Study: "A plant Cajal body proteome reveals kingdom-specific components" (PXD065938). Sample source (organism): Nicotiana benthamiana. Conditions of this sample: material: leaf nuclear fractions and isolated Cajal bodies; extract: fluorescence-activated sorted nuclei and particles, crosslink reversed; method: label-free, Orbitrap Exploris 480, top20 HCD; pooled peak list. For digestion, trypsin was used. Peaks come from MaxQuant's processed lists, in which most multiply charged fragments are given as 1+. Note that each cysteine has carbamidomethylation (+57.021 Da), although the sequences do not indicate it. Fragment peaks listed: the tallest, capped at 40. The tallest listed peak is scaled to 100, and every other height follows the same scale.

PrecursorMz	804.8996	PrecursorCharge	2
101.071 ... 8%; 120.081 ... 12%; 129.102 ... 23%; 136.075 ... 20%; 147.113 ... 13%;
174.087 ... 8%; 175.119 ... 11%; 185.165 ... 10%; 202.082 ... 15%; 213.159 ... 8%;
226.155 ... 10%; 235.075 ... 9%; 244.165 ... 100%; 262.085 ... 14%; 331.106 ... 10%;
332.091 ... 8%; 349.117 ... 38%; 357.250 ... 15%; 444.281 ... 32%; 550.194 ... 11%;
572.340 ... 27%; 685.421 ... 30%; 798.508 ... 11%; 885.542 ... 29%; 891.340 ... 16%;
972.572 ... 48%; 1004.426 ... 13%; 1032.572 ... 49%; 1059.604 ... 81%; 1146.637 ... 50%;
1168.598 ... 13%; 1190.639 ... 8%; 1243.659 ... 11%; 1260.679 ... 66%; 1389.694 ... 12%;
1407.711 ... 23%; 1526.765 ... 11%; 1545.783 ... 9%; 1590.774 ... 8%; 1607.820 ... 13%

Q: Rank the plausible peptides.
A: NSM(+15.99)NSSSSLLQSLPK
Reliability: almost certain

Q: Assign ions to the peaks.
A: 101.071 is imm. Q, 129.102 is y1-H2O, 147.113 is y1, 174.087 is a2, 202.082 is b2, 226.155 is y2-H2O, 235.075 is int(SM(+15.99)), 244.165 is y2, 262.085 is int(M(+15.99)N), 331.106 is b3-H2O, 332.091 is b3-NH3, 349.117 is b3, 357.250 is y3, 444.281 is y4, 550.194 is b5, 572.340 is y5, 685.421 is y6, 798.508 is y7, 885.542 is y8, 972.572 is y9, 1059.604 is y10, 1146.637 is y11, 1243.659 is y12-NH3, 1260.679 is y12, 1389.694 is y13-H2O, 1407.711 is y13